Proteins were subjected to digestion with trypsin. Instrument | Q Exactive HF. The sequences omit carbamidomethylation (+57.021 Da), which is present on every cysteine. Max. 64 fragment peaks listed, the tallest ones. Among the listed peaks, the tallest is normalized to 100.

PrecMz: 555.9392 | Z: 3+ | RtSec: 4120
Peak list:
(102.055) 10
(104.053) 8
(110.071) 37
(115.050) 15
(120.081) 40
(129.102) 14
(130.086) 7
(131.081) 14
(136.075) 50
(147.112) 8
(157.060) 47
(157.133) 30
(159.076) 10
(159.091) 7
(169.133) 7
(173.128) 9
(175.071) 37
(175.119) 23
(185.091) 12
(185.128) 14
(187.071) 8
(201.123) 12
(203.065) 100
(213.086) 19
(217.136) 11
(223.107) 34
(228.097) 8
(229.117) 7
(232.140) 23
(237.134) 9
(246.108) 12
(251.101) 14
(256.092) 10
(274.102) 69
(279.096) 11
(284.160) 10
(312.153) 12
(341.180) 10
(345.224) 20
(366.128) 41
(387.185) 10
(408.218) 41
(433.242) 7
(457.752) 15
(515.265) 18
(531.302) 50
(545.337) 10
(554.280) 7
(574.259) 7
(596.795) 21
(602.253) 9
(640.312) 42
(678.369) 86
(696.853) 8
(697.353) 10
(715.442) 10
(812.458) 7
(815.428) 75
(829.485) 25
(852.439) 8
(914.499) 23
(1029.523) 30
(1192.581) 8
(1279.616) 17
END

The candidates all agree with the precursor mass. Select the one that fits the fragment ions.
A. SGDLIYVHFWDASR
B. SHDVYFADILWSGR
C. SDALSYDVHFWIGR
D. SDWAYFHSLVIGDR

The peptide is SDALSYDVHFWIGR (C). Matches among the b and y ions: 1 for A, 3 for B, 19 for C and 2 for D.

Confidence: firm
Assignments: 203.065: b2, 678.369: y5, 815.428: y6, 274.102: b3, 531.302: y4, 136.075: immonium Y, 640.312: y10(2+), 366.128: SYD internal, 408.218: y6(2+), 120.081: immonium F, 110.071: immonium H, 175.071: a2, 223.107: SY-CO internal, 157.133: AL-CO internal, 1029.523: y8, 914.499: y7, 175.119: y1, 232.140: y2, 596.795: y9(2+), 345.224: y3, 515.265: y8(2+), 1279.616: y10, 457.752: y7(2+), 185.128: AL internal, 251.101: SY internal, 246.108: a3, 201.123: LS internal, 279.096: YD internal, 387.185: b4, 697.353: y11(2+) isotope, 256.092: b3-H2O, 159.076: DA-CO internal, 173.128: LS-CO internal, 237.134: VH internal, 1192.581: y9, 696.853: y11(2+), 187.071: DA internal, 159.091: immonium W